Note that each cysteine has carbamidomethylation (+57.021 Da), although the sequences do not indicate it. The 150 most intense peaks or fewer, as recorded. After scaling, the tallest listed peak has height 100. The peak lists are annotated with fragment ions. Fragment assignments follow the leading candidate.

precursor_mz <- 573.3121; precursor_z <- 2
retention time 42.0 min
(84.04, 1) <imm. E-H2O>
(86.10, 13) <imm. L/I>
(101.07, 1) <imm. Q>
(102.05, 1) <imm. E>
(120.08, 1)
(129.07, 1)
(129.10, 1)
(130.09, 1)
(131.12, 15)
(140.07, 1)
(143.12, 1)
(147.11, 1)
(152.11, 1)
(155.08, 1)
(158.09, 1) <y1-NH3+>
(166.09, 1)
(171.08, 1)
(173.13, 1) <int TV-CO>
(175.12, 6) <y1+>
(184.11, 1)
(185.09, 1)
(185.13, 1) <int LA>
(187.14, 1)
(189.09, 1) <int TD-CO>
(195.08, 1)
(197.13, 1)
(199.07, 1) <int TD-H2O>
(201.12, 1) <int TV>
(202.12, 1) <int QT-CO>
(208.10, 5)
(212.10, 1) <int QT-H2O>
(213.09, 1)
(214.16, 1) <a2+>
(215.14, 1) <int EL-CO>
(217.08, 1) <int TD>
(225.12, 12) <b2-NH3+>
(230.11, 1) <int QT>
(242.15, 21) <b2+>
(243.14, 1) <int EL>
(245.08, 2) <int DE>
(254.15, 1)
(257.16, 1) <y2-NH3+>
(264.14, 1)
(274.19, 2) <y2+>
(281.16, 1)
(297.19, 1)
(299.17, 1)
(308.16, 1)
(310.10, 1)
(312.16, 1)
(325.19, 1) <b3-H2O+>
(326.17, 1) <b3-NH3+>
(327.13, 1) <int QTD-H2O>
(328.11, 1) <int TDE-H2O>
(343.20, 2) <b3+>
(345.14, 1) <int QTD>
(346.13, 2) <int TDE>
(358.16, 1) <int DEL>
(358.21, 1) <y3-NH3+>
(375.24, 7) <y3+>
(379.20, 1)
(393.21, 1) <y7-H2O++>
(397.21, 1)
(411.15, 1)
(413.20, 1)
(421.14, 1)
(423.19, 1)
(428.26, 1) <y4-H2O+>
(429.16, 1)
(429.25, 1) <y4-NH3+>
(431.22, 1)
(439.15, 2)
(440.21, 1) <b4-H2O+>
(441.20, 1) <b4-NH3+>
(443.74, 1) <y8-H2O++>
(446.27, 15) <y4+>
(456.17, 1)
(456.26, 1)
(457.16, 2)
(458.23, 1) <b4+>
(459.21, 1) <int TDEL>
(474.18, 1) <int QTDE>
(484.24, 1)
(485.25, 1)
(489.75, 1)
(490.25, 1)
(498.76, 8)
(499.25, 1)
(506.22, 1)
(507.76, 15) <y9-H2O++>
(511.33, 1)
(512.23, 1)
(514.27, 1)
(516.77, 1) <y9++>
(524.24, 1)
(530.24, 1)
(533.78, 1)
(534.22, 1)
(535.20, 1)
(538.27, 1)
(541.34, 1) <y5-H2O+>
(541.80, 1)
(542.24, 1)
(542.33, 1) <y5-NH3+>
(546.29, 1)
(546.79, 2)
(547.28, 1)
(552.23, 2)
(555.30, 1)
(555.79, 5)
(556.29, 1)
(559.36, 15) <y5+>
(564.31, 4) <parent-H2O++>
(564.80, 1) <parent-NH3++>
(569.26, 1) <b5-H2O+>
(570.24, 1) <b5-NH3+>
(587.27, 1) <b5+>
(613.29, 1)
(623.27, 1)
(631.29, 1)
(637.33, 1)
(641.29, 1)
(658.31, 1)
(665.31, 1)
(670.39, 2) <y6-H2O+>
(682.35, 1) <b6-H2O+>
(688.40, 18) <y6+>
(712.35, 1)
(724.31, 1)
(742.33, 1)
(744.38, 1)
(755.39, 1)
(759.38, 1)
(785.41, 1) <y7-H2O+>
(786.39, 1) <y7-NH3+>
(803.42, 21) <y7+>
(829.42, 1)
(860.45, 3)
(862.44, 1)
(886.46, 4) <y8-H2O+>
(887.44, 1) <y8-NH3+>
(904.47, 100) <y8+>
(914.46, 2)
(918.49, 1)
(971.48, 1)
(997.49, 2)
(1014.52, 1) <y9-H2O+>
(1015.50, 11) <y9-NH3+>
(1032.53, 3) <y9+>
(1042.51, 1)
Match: LQTDELATVR, 0.99
PTMs: none | Chemical formula: C48H84N14O18 | Precursor mass error: +0.7 ppm | Explained intensity: 80% | Protein match: Protease Do-like 1 (KIW84_011471, A0A9D5GUQ2) | Protein positions: 111-120 | Organism: Pisum sativum

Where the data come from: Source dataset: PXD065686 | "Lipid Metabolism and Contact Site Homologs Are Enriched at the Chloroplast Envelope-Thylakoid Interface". Sampled organism(s): Lathyrus oleraceus. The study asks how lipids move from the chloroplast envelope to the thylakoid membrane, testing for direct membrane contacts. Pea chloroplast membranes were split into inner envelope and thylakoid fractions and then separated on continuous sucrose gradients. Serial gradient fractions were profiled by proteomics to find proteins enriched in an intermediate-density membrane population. Digest: trypsin. Instrument = Orbitrap Eclipse.